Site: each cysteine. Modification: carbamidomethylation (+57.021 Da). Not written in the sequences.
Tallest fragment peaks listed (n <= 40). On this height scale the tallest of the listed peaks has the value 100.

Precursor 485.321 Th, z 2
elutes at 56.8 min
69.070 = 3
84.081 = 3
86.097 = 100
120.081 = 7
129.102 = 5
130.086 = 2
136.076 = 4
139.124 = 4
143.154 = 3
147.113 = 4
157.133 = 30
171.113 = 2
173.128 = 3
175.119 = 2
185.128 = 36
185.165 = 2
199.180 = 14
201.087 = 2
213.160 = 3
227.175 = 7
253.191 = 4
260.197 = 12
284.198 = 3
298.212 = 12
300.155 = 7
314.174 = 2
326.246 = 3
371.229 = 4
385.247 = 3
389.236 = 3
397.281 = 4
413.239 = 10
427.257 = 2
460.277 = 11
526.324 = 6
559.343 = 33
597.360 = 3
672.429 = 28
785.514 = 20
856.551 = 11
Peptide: IAIIVAEIK
Reliability: very strong
Other candidates: nothing close
Chemical formula: C46H84N10O12
Theoretical neutral mass: 968.6270 Da
Matched intensity: 89%
Backbone bonds with an ion: 8 of 8
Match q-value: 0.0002
Species: Sordaria macrospora
Precursor neutral mass: 968.627 Da
Residues the ladder does not order: none
Peak annotations:
69.070 = 3 n/a
84.081 = 3 immonium K-NH3
86.097 = 100 immonium L/I
120.081 = 7 n/a
129.102 = 5 y1-H2O
130.086 = 2 y1-NH3
136.076 = 4 n/a
139.124 = 4 n/a
143.154 = 3 n/a
147.113 = 4 y1
157.133 = 30 a2
171.113 = 2 internal VA
173.128 = 3 n/a
175.119 = 2 n/a
185.128 = 36 b2
185.165 = 2 internal IV-CO
199.180 = 14 internal II-CO
201.087 = 2 internal AE
213.160 = 3 internal IV
227.175 = 7 internal II
253.191 = 4 n/a
260.197 = 12 y2
284.198 = 3 internal IVA
298.212 = 12 b3
300.155 = 7 internal VAE
314.174 = 2 n/a
326.246 = 3 internal IIV
371.229 = 4 y3-H2O
385.247 = 3 n/a
389.236 = 3 y3
397.281 = 4 internal AIIV
413.239 = 10 internal IVAE
427.257 = 2 n/a
460.277 = 11 y4
526.324 = 6 n/a
559.343 = 33 y5
597.360 = 3 n/a
672.429 = 28 y6
785.514 = 20 y7
856.551 = 11 y8

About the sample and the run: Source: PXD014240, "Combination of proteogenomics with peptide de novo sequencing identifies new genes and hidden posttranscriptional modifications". The sample originates from Sordaria macrospora. Sample details: strain: R19027 (wild type); genotype: wild type; genome: PRJNA391581; material: mycelium; time: 7 days; medium: BMM liquid medium; method: trypsin digestion, pH 8. Cleaved with trypsin.